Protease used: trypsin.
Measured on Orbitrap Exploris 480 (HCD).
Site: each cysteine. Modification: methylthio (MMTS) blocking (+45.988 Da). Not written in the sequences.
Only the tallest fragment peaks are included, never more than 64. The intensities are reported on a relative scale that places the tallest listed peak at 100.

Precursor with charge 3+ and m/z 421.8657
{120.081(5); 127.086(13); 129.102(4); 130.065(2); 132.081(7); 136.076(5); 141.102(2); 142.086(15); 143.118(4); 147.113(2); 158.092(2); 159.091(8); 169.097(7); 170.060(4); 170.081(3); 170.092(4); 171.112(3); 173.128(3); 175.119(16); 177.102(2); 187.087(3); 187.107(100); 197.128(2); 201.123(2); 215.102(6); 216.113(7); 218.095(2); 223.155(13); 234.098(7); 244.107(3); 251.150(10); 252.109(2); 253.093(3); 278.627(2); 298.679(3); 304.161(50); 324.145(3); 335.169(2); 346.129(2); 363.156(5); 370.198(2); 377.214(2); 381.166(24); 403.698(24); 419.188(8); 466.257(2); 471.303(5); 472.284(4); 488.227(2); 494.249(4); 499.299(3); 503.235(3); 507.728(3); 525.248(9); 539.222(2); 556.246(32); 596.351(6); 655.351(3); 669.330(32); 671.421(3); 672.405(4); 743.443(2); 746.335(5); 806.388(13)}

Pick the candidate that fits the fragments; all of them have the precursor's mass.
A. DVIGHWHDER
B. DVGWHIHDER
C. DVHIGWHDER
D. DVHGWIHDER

The answer is B.

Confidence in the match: very strong
Assigned peaks: 187.11 [a2]; 304.16 [y2]; 669.33 [y5]; 556.25 [y4]; 403.70 [y6 2+]; 381.17 [GWH internal]; 175.12 [y1]; 806.39 [y6]; 223.16 [HI-CO internal]; 251.15 [HI internal]; 525.25 [y8 2+]; 419.19 [y3]; 159.09 [immonium W]; 216.11 [GW-CO internal]; 215.10 [b2]; 494.25 [GWHI internal]; 503.24 [HIHD internal]; 253.09 [HD internal]; 324.15 [WH internal]; 244.11 [GW internal]; 335.17 [y5 2+]; 158.09 [y1-NH3]; 278.63 [y4 2+]; 539.22 [y4-NH3]; 488.23 [y7-NH3 2+]